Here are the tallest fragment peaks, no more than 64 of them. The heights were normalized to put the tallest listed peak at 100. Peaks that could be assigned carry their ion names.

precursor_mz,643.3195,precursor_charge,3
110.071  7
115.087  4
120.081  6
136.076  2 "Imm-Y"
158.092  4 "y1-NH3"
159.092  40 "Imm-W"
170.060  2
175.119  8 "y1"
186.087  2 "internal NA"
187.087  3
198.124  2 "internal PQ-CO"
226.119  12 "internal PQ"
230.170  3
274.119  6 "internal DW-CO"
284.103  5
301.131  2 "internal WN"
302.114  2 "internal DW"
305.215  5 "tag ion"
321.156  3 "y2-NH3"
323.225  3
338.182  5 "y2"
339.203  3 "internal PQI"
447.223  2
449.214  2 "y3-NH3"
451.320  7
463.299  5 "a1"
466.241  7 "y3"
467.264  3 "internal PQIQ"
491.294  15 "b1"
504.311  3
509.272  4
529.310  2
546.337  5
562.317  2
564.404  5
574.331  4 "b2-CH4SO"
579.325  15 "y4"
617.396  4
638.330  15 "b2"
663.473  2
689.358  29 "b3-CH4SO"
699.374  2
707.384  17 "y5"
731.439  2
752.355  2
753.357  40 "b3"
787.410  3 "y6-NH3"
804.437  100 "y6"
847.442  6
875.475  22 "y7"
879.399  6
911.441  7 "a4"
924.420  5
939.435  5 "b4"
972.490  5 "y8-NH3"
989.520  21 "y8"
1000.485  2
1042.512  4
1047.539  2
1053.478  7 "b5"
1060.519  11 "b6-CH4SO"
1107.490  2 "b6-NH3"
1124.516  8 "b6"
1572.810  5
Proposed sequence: (tmtpro)-WM(ox)DWNAPQIQYR
Confidence: high
Modifications: a TMTpro tag on the N-terminus and oxidation on M2
Elemental formula: C82[13C]7H127N21[15N]2O23S
Error: -0.2 ppm
Explained intensity: 81%
Bond coverage: 11 of 11
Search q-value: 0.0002
Residues the ladder does not order: none
Probable second peptide in the scan: (tmtpro)-AGALNSNDAFVLK(tmtpro), 3+, precursor 643.37. Ions: y1 451.32, b3 504.31, y2 564.40, b4 617.40, y3 663.47, b5 731.44, b8 1047.54

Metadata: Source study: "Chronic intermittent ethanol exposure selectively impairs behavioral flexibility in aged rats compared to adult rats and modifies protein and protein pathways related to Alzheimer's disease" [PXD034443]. Organism(s): Rattus norvegicus. The sample: material: hippocampus; time: young adult (8 weeks old at start); tmt mix: ethanol gavage and water gavage rats; fraction: 7. Digested with trypsin. Data were collected on Q Exactive HF.